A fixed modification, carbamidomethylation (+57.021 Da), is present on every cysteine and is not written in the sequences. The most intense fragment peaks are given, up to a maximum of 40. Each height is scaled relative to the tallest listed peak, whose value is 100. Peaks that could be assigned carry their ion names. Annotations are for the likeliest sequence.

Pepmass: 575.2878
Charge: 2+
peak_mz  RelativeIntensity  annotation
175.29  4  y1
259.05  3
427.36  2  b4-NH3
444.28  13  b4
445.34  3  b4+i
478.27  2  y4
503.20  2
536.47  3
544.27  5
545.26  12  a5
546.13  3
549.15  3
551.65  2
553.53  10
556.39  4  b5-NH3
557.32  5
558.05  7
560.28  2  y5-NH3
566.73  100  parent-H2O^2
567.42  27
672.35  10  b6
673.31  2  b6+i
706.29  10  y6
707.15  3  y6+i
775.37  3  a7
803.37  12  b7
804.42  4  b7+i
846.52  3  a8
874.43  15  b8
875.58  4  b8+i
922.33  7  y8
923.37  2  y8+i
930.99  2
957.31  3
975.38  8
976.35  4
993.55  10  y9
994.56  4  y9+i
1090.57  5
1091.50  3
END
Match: RASEEVMATR - almost certain, 99%
Modified residues: none
Explained intensity: 71%
From protein: Os05g0349500 protein (Os05g0349500, B9FH06)
Neutral mass: 1148.561 Da

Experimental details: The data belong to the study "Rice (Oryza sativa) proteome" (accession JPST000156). The specimen is from Oryza sativa. Protein cleavage by trypsin. These spectra were measured on LTQ Orbitrap. Low-resolution MS/MS; allow 0.5 m/z on fragment masses.